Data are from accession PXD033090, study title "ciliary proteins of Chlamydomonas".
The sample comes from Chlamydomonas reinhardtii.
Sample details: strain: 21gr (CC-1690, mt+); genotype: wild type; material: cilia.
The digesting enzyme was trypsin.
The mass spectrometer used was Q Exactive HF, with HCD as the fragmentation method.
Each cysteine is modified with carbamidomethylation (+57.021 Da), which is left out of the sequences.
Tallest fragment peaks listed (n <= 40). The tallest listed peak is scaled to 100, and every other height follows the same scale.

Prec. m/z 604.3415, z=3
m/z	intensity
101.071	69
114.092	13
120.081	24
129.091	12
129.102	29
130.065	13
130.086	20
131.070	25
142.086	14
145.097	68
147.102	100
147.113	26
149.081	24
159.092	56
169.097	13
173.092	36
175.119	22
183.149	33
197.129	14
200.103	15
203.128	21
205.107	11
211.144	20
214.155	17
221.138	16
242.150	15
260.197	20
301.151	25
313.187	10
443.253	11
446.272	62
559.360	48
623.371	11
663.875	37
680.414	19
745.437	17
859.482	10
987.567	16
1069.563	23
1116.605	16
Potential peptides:
1. TAQLAPLEGGHIYSILK, probability 99%
Mods: none
Chemical formula: C83H135N21O24
Calculated mass: 1809.9989 Da
Precursor error: +2.1 ppm
Bonds covered: 8 of 16
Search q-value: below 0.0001
Neutral mass: 1810.003 Da
Order taken from the database: T1-A2, L4-A5, P6-L7, G9-I12, Y13-I15
Peak assignments:
- immonium Q, 101.07
- a2, 145.10
- y12 2+, 663.88
- b2, 173.09
- y1-H2O, 129.10
- y1, 147.11
- b3, 301.15
- y2, 260.20
- y1-NH3, 130.09
- y10, 1116.61
- y9, 987.57
- y5, 623.37
- AQL internal, 313.19
Probably mixed in: LVRPVDTSSNWLSALR/3 at m/z 605.34, with y1 175.12, y4 446.27, y5 559.36, b6 680.41, y6 745.44, y7 859.48, b10 1069.56